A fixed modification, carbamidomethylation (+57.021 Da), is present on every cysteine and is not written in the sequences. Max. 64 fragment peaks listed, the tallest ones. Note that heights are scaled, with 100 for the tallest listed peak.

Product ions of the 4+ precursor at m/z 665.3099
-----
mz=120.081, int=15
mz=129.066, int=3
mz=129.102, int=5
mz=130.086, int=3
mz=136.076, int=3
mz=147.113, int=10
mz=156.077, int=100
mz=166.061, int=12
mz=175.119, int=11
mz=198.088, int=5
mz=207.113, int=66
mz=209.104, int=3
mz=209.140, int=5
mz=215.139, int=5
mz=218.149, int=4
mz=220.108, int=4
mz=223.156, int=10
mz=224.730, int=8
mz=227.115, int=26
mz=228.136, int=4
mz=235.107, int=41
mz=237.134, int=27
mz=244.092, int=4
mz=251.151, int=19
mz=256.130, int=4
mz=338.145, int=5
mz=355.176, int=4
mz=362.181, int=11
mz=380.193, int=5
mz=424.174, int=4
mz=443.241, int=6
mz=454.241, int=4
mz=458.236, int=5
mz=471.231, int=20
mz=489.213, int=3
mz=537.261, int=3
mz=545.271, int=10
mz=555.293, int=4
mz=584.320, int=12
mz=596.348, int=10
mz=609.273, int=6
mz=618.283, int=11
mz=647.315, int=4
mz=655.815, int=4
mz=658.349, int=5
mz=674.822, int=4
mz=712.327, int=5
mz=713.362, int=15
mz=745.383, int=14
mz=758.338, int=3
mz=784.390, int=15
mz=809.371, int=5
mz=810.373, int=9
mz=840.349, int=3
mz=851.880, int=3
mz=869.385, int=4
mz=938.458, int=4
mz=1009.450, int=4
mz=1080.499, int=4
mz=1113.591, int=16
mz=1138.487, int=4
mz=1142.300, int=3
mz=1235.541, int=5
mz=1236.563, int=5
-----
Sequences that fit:
1. SFVHLEPM(+15.99)SHELPCGHTQTVQAH (prob. 85%)
2. SFVHLEP(+15.99)MSHELPCGHTQTVQAH (prob. 5%)
3. SFVHLEPMSH(+15.99)ELPCGHTQTVQAH (prob. 5%)
Modifications: oxidation on M8 | Bond coverage: 14 of 22 | Organism: Homo sapiens | Peptide ends: one end was not made by the enzyme
Ions assigned, taking the likeliest candidate: 156.077 -> y1, 227.115 -> y2, 355.176 -> y3, 454.241 -> y4, 555.293 -> y5, 784.390 -> y7, 1138.487 -> y10, 1235.541 -> y11, 618.283 -> y11^2, 674.822 -> y12^2, 235.107 -> b2, 471.231 -> b4, 584.320 -> b5, 713.362 -> b6, 712.327 -> b12^2, 869.385 -> b15^2, 209.104 -> y2-H2O, 338.145 -> y3-NH3, 609.273 -> y11-H2O^2, 207.113 -> a2, 443.241 -> a4, 209.140 -> int. VH-CO, 223.156 -> int. HL-CO, 228.136 -> int. VQ, 237.134 -> int. VH, 251.151 -> int. HL, 362.181 -> int. HLE-H2O, 380.193 -> int. HLE, 120.081 -> immonium F

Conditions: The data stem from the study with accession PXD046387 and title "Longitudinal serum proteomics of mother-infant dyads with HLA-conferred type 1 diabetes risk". Taxon: Homo sapiens. Digestion: trypsin. Run on Q Exactive HF, fragmented with HCD.